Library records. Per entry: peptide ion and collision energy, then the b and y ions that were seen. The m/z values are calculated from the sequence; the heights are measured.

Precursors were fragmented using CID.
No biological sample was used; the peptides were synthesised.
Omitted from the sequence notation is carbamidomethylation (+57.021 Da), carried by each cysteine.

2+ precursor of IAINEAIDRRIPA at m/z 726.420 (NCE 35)
298.213=2% b3
300.192=2% y3
364.214=1% y6^2+
412.255=2% b4
420.756=1% y7^2+
456.293=24% y4
498.777=2% b9^2+
520.796=3% y9^2+
541.298=8% b5
576.828=52% b10^2+
612.335=93% b6
633.370=14% b11^2+
634.359=8% y11^2+
669.878=7% y12^2+
681.896=100% b12^2+
840.446=16% b8
911.542=3% y8
996.547=4% b9
1265.732=4% b11

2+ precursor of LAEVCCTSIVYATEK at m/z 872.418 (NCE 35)
276.155=2% y2
314.171=15% b3
377.203=15% y3
413.239=17% b4
448.240=25% y4
455.748=2% y8^2+
573.270=12% b5
611.304=77% y5
666.302=20% y11^2+
710.372=57% y6
715.836=10% y12^2+
733.301=8% b6
780.358=20% y13^2+
815.876=7% y14^2+
823.456=18% y7
834.348=12% b7
910.488=40% y8
921.380=5% b8
1011.536=32% y9
1034.464=14% b9
1133.533=25% b10
1171.566=63% y10
1296.596=11% b11
1331.597=100% y11
1367.633=9% b12
1430.665=28% y12
1468.681=2% b13
1559.708=3% y13
1597.724=2% b14

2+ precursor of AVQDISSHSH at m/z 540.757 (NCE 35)
156.077=3% y1
171.113=10% b2
243.109=10% y2
277.620=4% y5^2+
299.171=15% b3
334.162=4% y6^2+
380.168=9% y3
391.675=1% y7^2+
414.198=34% b4
455.704=100% y8^2+
463.222=4% b9^2+
467.200=29% y4
505.239=34% y9^2+
527.282=31% b5
554.232=74% y5
614.314=12% b6
667.316=38% y6
782.343=71% y7
838.405=12% b8
910.401=28% y8
925.437=15% b9

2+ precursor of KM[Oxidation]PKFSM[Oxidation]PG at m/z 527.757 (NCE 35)
173.092=40% y2
276.138=26% b2
320.127=14% y3
368.197=1% b6^2+
373.190=4% b3
407.159=2% y4
441.714=17% b7^2+
463.709=28% y8^2+
490.241=4% b8^2+
501.285=9% b4
554.228=4% y5
648.354=3% b5
682.323=6% y6
735.386=10% b6
779.376=100% y7
882.421=44% b7
926.411=45% y8

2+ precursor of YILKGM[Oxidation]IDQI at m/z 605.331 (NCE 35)
260.160=7% y2
277.155=35% b2
288.181=3% b5^2+
375.187=15% y3
390.239=12% b3
418.241=2% b7^2+
467.257=8% y8^2+
475.754=21% b8^2+
488.271=11% y4
518.334=15% b4
523.799=2% y9^2+
539.784=100% b9^2+
575.355=9% b5
635.307=3% y5
692.328=19% y6
722.391=13% b6
820.423=16% y7
835.475=33% b7
933.507=66% y8
950.502=37% b8
1046.591=3% y9
1078.560=12% b9

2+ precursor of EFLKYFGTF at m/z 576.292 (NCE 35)
166.086=30% y1
259.652=2% b4^2+
267.134=29% y2
277.118=22% b2
324.155=52% y3
381.695=2% y6^2+
390.202=9% b3
414.718=4% b6^2+
438.237=13% y7^2+
443.229=7% b7^2+
471.224=54% y4
493.753=100% b8^2+
511.771=7% y8^2+
518.297=11% b4
634.287=72% y5
681.361=5% b5
762.382=70% y6
828.429=17% b6
875.466=34% y7
885.451=11% b7
986.498=33% b8
1022.535=2% y8

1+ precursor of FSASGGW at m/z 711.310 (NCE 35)
205.097=8% y1
235.108=5% b2
262.119=24% y2
306.145=4% b3
319.140=17% y3
393.177=35% b4
406.172=68% y4
450.198=37% b5
477.209=100% y5
507.220=77% b6
564.241=19% y6

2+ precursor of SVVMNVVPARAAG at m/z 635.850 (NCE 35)
286.176=5% b3
374.215=4% y4
417.217=3% b4
445.252=3% y5
493.266=3% y10^2+
527.297=4% b10^2+
531.260=4% b5
542.305=100% y6
562.816=15% b11^2+
592.334=3% y12^2+
598.334=63% b12^2+
641.373=26% y7
729.396=21% b7
740.441=9% y8
854.484=12% y9
897.486=3% b9
985.525=6% y10
1053.587=4% b10
1084.593=2% y11
1124.625=2% b11

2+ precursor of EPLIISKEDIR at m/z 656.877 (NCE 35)
288.203=100% y2
453.271=3% b4
487.287=3% y8^2+
532.273=3% y4
543.830=3% y9^2+
592.356=24% y10^2+
747.400=17% y6
860.484=24% y7
1025.551=69% b9